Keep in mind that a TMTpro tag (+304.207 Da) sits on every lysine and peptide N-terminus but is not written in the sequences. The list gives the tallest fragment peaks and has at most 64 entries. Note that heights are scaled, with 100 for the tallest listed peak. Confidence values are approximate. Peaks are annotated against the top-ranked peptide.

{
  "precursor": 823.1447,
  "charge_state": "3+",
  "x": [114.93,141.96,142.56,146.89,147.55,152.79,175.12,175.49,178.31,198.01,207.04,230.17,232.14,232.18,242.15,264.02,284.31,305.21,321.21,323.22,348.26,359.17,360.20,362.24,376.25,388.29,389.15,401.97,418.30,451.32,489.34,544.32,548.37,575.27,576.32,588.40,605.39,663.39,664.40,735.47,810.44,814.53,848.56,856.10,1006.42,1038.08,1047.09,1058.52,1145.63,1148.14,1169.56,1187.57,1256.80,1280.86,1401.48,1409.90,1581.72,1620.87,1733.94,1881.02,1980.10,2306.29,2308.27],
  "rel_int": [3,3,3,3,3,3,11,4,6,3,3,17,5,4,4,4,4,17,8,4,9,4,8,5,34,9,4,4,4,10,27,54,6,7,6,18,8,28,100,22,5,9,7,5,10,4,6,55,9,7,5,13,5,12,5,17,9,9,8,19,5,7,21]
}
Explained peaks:
175.12 → y1
232.14 → y2
360.20 → y3
544.32 → y5
1058.52 → y10
1187.57 → y11
810.44 → y12^2
376.25 → b1
489.34 → b2
588.40 → b3
735.47 → b4
848.56 → b5
1280.86 → b6
1409.90 → b7
1169.56 → y11-H2O
1038.08 → y16-NH3^2
348.26 → a1
242.15 → int. LQ
305.21 → intact tag
Hits:
* AIVFIKEPSSQDALQGR, very strong, 99%
Chemical formula: C98[13C]14H185N25[15N]4O32; Calculated mass: 2466.4092 Da; Precursor mass error: +1.3 ppm; Explained intensity: 45%; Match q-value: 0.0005; Neutral mass: 2466.412 Da; Termini: one end was not made by the enzyme

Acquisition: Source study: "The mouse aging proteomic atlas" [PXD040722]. Sample organism: Mus musculus. The sample: strain: C57BL/6J; genotype: wild type; mixed in run: ages 6, 15, 24 and 30 months. Proteolysis was carried out with trypsin. Acquisition was done on Orbitrap Fusion Lumos.